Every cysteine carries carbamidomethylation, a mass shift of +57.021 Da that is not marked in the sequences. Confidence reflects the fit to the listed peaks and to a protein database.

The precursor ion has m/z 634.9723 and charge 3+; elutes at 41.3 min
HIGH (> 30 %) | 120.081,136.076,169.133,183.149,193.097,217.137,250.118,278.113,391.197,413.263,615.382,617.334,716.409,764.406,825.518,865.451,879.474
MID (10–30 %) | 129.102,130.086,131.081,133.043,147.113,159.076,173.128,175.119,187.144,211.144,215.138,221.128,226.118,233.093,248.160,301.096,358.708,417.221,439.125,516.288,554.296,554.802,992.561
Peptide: ASCYDLNTLTFTVNQR
How sure: good, 90%
Other contenders: none found
Mods: only the fixed ones
Backbone bonds with an ion: 7 of 15
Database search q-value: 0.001
From protein: Transcobalamin-2 (TCO2, B5X3C2)
Position in protein: 105-120
Protein's organism: Salmo salar
Neutral mass: 1901.895 Da
Peaks accounted for: 175.119 -> y1 +R; 417.221 -> y3 +NQ; 516.288 -> y4 +V; 617.334 -> y5 +T; 764.406 -> y6 +F; 865.451 -> y7 +T; 159.076 -> b2 +AS; 301.096 -> b3-H2O; 131.081 -> a2; 439.125 -> int(CYD); 120.081 -> immonium F; 133.043 -> immonium C(cam); 136.076 -> immonium Y
Probable second peptide in the scan: NYIYPPIFSR, charge 2, m/z 635.33; its peaks: 278.113 -> b2; 391.197 -> b3; 716.409 -> y6; 879.474 -> y7; 992.561 -> y8

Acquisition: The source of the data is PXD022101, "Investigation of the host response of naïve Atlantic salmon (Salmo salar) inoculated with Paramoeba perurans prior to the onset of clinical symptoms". Sample from Salmo salar. Enzymatic digestion was performed using trypsin. Run on Q Exactive, fragmented with HCD.